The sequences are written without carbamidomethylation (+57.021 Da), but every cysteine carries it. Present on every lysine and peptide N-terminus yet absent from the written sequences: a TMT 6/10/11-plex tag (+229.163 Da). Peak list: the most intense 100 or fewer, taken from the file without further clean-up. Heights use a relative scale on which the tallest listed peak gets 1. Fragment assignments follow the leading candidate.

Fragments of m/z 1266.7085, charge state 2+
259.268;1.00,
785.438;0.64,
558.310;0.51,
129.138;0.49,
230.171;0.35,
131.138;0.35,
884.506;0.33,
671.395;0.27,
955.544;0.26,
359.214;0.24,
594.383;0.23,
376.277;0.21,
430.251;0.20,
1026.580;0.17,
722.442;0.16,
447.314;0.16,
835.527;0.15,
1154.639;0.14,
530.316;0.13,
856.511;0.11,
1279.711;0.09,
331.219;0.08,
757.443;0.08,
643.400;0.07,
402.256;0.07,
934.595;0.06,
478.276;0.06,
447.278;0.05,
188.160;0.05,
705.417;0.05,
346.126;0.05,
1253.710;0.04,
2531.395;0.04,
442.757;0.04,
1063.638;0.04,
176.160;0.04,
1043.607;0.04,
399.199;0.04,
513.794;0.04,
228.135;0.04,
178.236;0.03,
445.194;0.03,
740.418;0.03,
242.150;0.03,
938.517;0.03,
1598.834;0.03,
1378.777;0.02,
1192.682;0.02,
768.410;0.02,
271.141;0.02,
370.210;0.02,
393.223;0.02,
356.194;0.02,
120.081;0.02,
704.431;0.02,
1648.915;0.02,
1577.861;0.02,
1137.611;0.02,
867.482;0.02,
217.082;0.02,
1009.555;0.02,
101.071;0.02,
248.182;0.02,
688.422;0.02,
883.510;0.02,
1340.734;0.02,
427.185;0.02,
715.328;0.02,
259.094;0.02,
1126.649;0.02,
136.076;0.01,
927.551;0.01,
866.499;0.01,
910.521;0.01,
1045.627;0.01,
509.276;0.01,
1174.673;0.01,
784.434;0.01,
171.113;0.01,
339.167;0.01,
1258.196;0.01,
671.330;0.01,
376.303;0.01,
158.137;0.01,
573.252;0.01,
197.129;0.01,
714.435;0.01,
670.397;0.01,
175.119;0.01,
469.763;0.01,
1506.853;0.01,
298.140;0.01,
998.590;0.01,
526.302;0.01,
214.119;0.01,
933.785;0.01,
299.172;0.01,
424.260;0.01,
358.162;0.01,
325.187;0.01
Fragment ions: y1 +K (376.277) | y2 +A (447.314) | y3 +F (594.383) | y4 +Q (722.442) | y5 +L (835.527) | y6 +V (934.595) | y7 +E (1063.638) | y8 +E (1192.682) | y9 +S (1279.711) | y10 +V (1378.777) | y11 +Q (1506.853) | y13 +AA (1648.915) | b1 +E (359.214) | b2 +A (430.251) | b3 +Q (558.310) | b4 +L (671.395) | b5 +N (785.438) | b6 +V (884.506) | b7 +A (955.544) | b8 +A (1026.580) | b9 +Q (1154.639) | b10 +V (1253.710) | b11 +S (1340.734) | b13 +EE (1598.834) | y4-H2O (704.431) | y4-NH3 (705.417) | y7-H2O (1045.627) | y8-H2O (1174.673) | b5-NH3 (768.410) | b6-H2O (866.499) | b6-NH3 (867.482) | b7-NH3 (938.517) | b8-NH3 (1009.555) | b9-NH3 (1137.611) | a1 (331.219) | a2 (402.256) | a3 (530.316) | a4 (643.400) | a5 (757.443) | a6 (856.511) | a7 (927.551) | a8 (998.590) | a9 (1126.649) | parent-NH3^2 (1258.196) | internal VA (171.113) | internal NV (214.119) | internal SE (217.082) | internal LN (228.135) | internal QL (242.150) | internal EE (259.094) | internal AAQ (271.141) | internal AQV (299.172) | internal SEE (346.126) | internal QLN (356.194) | internal EEV (358.162) | internal VAAQ (370.210) | internal VSEE (445.194) | Q immonium (101.071) | F immonium (120.081) | whole tag (230.171) | reporter (129.138) | reporter (131.138)
Best candidate: EAQLNVAAQVSEEVLQFAK [99%]
Molecular formula: C107[13C]8H188N26[15N]2O35 | Theoretical neutral mass: 2531.4001 Da | Error: +0.9 ppm | Protein match: D-3-phosphoglycerate dehydrogenase (serA, P35136) | Order not fixed by the main ion series: none

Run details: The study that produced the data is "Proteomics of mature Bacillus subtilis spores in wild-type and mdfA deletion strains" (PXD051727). Sample origin: Bacillus subtilis PY79. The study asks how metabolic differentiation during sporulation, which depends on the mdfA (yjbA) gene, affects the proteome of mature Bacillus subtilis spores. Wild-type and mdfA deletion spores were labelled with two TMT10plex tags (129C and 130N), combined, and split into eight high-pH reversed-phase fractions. The peptides come from proteins digested with trypsin. Tandem mass spectra were obtained on Orbitrap Fusion.